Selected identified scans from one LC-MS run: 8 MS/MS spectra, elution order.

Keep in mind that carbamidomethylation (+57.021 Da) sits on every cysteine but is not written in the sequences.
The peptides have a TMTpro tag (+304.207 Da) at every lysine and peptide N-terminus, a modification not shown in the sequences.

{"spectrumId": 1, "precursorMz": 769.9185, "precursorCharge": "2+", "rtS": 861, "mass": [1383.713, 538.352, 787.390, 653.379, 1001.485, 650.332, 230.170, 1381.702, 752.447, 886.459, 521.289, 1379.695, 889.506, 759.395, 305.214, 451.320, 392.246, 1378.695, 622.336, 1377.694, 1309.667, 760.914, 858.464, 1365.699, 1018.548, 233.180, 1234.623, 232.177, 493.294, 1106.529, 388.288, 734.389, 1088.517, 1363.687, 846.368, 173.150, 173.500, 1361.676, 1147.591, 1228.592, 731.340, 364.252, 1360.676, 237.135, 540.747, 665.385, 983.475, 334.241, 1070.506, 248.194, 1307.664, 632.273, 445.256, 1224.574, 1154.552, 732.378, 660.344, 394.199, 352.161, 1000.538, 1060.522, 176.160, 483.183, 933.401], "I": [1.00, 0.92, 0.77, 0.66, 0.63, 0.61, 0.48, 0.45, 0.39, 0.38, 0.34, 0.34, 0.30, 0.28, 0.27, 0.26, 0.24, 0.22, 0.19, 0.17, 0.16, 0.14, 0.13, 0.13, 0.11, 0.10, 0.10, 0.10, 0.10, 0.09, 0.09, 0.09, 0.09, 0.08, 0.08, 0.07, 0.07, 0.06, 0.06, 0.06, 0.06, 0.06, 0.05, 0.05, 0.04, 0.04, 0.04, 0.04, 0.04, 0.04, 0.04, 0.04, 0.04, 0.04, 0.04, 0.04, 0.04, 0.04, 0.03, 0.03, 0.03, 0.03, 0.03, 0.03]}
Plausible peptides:
1. SEEHVDSK, probability 99%
Bond coverage: 7 of 7 | Observed mass: 1537.822 Da
Ions assigned: int(HV) at 237.135, cleaved tag at 305.214, int(HVD) at 352.161, a1 at 364.252, b1 at 392.246, b4^2+ at 394.199, y5^2+ at 445.256, y1 at 451.320, a2 at 493.294, b2 at 521.289, y2 at 538.352, a3 at 622.336, b3 at 650.332, y3 at 653.379, y4 at 752.447, a4 at 759.395, parent-H2O^2+ at 760.914, b4 at 787.390, a5 at 858.464, b5 at 886.459, y5 at 889.506, b6-H2O at 983.475, y6-H2O at 1000.538, b6 at 1001.485, y6 at 1018.548, a7 at 1060.522, b7-H2O at 1070.506, b7 at 1088.517, y7 at 1147.591

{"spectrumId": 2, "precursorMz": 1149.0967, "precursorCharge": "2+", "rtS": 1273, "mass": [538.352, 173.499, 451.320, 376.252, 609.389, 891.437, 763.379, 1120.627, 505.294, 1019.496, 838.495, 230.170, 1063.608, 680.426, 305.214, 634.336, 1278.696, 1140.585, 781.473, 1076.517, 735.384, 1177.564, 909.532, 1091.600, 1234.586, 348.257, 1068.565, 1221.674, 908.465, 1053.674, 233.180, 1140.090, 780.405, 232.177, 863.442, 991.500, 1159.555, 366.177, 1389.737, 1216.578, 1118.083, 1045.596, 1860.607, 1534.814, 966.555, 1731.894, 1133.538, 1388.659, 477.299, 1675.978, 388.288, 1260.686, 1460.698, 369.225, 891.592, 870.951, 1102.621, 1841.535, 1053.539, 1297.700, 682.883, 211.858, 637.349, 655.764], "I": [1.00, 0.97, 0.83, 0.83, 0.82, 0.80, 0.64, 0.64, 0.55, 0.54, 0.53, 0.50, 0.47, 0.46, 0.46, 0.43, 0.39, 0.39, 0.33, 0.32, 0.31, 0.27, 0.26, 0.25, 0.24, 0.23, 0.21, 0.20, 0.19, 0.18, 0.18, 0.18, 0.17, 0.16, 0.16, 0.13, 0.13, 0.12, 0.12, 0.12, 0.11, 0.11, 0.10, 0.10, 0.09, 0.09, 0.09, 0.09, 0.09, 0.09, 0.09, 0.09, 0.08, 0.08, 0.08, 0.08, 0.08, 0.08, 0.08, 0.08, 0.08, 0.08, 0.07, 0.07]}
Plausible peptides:
1. AEEEQQGTGPGAGTAASK, probability 99%
Bond coverage: 17 of 17 | Observed mass: 2296.179 Da
Ions assigned: cleaved tag at 305.214, a1 at 348.257, b1 at 376.252, y1 at 451.320, a2 at 477.299, b2 at 505.294, y2 at 538.352, y3 at 609.389, b3 at 634.336, y4 at 680.426, a4 at 735.384, b4 at 763.379, y5 at 781.473, y6 at 838.495, a5 at 863.442, b5 at 891.437, y7 at 909.532, y8 at 966.555, a6 at 991.500, b6 at 1019.496, y9-H2O at 1045.596, y9 at 1063.608, b7 at 1076.517, y10-H2O at 1102.621, y10 at 1120.627, parent-H2O^2+ at 1140.090, parent-NH3^2+ at 1140.585, b8-H2O at 1159.555, b8 at 1177.564, b9-H2O at 1216.578, y11 at 1221.674, b9 at 1234.586, y12-H2O at 1260.686, y12 at 1278.696, b11 at 1388.659, y13-NH3 at 1389.737, y14 at 1534.814

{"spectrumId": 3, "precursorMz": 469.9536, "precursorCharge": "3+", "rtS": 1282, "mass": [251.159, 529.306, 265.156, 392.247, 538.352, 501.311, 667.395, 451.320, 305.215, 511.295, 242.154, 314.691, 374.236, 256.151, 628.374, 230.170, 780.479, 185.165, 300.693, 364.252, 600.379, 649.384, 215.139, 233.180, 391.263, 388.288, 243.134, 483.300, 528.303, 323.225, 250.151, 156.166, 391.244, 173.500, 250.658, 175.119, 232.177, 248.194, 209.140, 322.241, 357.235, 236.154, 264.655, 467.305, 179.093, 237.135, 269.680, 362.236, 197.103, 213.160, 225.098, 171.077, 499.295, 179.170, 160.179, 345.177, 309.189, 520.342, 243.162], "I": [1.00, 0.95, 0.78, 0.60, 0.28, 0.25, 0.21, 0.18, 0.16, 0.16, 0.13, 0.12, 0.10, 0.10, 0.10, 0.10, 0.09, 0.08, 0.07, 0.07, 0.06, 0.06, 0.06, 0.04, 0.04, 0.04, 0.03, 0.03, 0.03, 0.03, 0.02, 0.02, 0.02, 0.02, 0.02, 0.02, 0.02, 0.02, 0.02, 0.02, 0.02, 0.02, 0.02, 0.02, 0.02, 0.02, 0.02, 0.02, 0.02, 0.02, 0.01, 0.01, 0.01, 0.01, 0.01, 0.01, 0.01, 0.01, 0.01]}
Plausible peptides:
1. SHVIESK, probability 99%
Bond coverage: 6 of 6 | Observed mass: 1406.839 Da
Ions assigned: int(VI-CO) at 185.165, int(HV-CO) at 209.140, int(VI) at 213.160, int(IE-CO) at 215.139, int(HV) at 237.135, int(IE) at 243.134, b2-H2O^2+ at 256.151, b2^2+ at 265.156, y2^2+ at 269.680, cleaved tag at 305.215, b3^2+ at 314.691, a1 at 364.252, b1 at 392.247, y1 at 451.320, a2 at 501.311, b2-H2O at 511.295, y2-H2O at 520.342, b2 at 529.306, y2 at 538.352, a3 at 600.379, b3 at 628.374, y3-H2O at 649.384, y3 at 667.395, y4 at 780.479

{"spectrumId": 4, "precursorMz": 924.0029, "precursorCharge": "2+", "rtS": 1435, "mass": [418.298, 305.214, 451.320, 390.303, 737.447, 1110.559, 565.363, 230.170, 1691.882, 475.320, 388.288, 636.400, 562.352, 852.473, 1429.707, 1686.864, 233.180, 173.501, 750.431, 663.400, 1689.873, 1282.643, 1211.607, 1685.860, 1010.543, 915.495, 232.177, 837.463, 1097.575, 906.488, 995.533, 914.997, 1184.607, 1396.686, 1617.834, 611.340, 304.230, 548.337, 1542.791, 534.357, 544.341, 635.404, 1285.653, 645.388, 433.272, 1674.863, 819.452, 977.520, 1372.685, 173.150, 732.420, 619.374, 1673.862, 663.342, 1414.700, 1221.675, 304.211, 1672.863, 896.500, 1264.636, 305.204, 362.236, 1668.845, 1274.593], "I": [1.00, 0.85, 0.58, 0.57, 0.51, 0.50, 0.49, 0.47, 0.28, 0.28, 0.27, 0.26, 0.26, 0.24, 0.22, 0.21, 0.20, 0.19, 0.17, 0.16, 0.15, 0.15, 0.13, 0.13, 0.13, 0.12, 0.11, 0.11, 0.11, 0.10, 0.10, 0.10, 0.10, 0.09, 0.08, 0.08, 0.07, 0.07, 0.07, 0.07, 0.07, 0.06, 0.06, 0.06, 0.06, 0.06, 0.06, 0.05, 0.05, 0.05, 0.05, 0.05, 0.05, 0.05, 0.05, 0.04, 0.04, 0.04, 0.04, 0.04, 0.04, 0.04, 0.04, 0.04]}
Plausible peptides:
1. IGSTSSSADTANK, probability 99%
Bond coverage: 11 of 12 | Observed mass: 1845.991 Da
Ions assigned: cleaved tag at 305.214, a1 at 390.303, b1 at 418.298, y1 at 451.320, b2 at 475.320, a3 at 534.357, b3-H2O at 544.341, y2-NH3 at 548.337, b3 at 562.352, y2 at 565.363, y3-NH3 at 619.374, a4 at 635.404, y3 at 636.400, b4-H2O at 645.388, b4 at 663.400, b5-H2O at 732.420, y4 at 737.447, b5 at 750.431, b6-H2O at 819.452, b6 at 837.463, y5 at 852.473, b7-H2O at 906.488, parent-H2O^2+ at 914.997, parent-NH3^2+ at 915.495, b8-H2O at 977.520, b8 at 995.533, y7 at 1010.543, y8 at 1097.575, b9 at 1110.559, y9 at 1184.607, b10 at 1211.607, b11-H2O at 1264.636, b11 at 1282.643, y10 at 1285.653, y11 at 1372.685, b12 at 1396.686, y12 at 1429.707

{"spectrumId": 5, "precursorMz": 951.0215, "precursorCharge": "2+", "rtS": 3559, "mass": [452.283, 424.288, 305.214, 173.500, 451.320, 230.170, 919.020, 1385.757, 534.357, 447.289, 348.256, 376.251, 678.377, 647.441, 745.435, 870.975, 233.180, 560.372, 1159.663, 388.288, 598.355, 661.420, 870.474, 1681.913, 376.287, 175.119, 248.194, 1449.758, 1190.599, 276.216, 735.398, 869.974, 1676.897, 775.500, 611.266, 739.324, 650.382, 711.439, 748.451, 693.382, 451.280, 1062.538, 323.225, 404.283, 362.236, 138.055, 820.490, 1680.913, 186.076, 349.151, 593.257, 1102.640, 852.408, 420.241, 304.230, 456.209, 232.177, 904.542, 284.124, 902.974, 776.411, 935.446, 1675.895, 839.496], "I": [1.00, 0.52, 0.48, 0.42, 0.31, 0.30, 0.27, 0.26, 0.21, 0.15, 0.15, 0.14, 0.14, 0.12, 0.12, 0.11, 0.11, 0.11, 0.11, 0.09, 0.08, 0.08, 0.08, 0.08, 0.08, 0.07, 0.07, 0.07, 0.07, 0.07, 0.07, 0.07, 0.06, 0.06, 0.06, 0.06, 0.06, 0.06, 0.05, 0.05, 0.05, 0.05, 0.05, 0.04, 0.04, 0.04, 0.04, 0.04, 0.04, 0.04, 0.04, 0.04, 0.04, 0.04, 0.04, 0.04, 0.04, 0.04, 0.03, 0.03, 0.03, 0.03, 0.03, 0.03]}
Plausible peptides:
1. FPEGPTEQLM[Oxidation]K, probability 99%
Bond coverage: 7 of 10 | Observed mass: 1900.028 Da
Ions assigned: int(PEG) at 284.124, cleaved tag at 305.214, a1 at 424.288, y1 at 451.320, b1 at 452.283, int(PTEQ) at 456.209, y2-CH4SO at 534.357, y2 at 598.355, int(PEGPTE) at 611.266, y3-CH4SO at 647.441, a3 at 650.382, b3 at 678.377, y3 at 711.439, b4 at 735.398, y4-CH4SO at 775.500, y4 at 839.496, y5-CH4SO at 904.542, parent-CH4SO^2+ at 919.020, b7 at 1062.538, y7-CH4SO at 1102.640, y8-CH4SO at 1159.663, b8 at 1190.599, y10-CH4SO at 1385.757, y10 at 1449.758

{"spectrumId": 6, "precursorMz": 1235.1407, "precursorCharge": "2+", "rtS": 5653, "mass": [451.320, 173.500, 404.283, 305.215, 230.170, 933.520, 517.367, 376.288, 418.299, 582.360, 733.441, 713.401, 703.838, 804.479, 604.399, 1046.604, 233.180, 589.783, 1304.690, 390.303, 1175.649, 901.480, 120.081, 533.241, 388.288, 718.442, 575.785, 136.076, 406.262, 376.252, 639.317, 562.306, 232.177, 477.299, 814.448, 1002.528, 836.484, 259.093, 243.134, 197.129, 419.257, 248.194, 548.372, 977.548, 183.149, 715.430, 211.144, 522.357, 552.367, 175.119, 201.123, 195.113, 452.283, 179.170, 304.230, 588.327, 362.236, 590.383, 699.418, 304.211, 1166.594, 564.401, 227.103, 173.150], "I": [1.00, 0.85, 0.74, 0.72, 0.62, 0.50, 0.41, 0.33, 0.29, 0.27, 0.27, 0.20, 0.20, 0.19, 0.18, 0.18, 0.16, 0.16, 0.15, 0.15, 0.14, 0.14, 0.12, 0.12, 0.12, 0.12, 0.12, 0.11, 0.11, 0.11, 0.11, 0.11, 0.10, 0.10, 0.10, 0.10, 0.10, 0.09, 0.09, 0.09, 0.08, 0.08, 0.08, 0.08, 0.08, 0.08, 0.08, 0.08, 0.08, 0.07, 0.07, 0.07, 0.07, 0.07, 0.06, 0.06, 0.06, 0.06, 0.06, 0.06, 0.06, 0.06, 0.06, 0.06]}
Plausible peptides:
1. VISEAELEEYTSTMMK, probability 99%
Bond coverage: 15 of 15 | Observed mass: 2468.267 Da
Ions assigned: imm. Y at 136.076, int(IS) at 201.123, int(EL) at 243.134, int(EE) at 259.093, cleaved tag at 305.215, a1 at 376.288, b1 at 404.283, y1 at 451.320, b2 at 517.367, y2 at 582.360, b3 at 604.399, y3 at 713.401, b4-H2O at 715.430, b4 at 733.441, b5 at 804.479, y4 at 814.448, y5 at 901.480, b6 at 933.520, y6 at 1002.528, b7 at 1046.604, b8 at 1175.649, b9 at 1304.690

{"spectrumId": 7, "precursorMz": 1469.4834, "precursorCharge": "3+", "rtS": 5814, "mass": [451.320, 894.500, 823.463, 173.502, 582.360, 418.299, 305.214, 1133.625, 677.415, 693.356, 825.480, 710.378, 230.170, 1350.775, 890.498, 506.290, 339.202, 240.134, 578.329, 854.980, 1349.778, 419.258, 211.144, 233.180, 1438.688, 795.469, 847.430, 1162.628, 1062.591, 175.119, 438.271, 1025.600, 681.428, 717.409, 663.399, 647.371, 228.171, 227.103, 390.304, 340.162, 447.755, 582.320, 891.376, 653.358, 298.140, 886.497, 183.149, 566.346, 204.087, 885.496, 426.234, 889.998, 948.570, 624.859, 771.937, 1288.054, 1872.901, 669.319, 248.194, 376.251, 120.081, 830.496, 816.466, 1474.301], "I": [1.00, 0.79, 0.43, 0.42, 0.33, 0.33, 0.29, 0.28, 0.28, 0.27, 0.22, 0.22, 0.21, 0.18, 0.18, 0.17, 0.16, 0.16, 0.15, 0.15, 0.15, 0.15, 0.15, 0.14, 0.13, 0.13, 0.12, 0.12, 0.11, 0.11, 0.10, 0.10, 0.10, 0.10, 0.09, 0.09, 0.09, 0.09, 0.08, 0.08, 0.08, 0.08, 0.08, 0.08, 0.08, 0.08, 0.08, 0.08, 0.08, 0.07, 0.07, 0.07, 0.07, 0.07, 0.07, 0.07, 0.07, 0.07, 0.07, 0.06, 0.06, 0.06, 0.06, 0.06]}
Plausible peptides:
1. NSFGLAPAAPLQVHAPLSPNQTVEISLPLNTVGSVMK, probability 90%
Bond coverage: 15 of 36 | Observed mass: 4405.428 Da
Ions assigned: imm. F at 120.081, int(PL-CO) at 183.149, int(PL) at 211.144, int(APA) at 240.134, cleaved tag at 305.214, int(PLQ) at 339.202, int(PNQ) at 340.162, b1 at 419.258, int(PLNT) at 426.234, int(PLQV) at 438.271, y1 at 451.320, b2 at 506.290, int(PAAPLQ) at 578.329, int(PLNTVG) at 582.320, y2 at 582.360, b3 at 653.358, int(PNQTVE) at 669.319, y3 at 681.428, b4-NH3 at 693.356, b4 at 710.378, a5 at 795.469, b5 at 823.463, y5 at 825.480, b15^2+ at 889.998, b6 at 894.500, y7 at 1025.600, b8 at 1062.591, b9 at 1133.625, y10 at 1349.778, y10 13C at 1350.775

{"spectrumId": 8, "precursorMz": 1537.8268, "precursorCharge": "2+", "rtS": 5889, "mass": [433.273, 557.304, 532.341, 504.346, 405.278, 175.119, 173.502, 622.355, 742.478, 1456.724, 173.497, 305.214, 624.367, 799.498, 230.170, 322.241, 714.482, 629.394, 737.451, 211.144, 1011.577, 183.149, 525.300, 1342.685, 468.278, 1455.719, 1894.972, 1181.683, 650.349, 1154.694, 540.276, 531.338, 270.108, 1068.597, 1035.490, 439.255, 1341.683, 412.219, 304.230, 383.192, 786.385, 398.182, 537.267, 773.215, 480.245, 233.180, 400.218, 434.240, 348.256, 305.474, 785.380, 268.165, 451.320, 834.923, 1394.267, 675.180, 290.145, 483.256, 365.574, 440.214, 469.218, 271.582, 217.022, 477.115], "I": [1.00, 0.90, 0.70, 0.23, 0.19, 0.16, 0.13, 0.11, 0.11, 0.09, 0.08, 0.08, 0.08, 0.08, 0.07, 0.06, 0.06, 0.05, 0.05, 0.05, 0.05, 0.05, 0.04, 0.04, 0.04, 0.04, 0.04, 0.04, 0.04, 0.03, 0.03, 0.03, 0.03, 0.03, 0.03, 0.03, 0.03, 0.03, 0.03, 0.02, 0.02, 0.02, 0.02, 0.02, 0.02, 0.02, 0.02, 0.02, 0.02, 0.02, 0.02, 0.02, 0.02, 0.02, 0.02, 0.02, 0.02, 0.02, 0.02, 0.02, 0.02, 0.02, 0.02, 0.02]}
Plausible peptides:
1. QVPLGPDGLPLLDGGPPLGSFADGPLDR, probability 90%
Bond coverage: 13 of 27 | Observed mass: 3073.639 Da
Ions assigned: y1 at 175.119, int(PL-CO) at 183.149, int(PL) at 211.144, int(PLG) at 268.165, int(GPD) at 270.108, y2 at 290.145, cleaved tag at 305.214, int(LGPD) at 383.192, a1 at 405.278, b1 at 433.273, int(PLLD) at 439.255, int(PLGPD) at 480.245, y4-NH3 at 483.256, a2 at 504.346, b2 at 532.341, int(PLGPDG) at 537.267, y5-NH3 at 540.276, y5 at 557.304, b3 at 629.394, a4 at 714.482, b4 at 742.478, b5 at 799.498, b7 at 1011.577, b8 at 1068.597, b9 at 1181.683, y13 at 1341.683, y13 13C at 1342.685, y15 at 1455.719

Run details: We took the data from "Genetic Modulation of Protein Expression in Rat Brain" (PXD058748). The sample was obtained from Rattus norvegicus. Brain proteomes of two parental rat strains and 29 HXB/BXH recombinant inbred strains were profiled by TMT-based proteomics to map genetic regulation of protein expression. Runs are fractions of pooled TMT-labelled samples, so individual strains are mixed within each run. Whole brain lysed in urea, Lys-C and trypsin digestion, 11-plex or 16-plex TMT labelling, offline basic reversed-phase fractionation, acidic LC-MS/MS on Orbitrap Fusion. Conditions of this sample: material: whole brain. Protein digestion was performed with trypsin. Note that the data were acquired on Orbitrap Fusion with HCD fragmentation.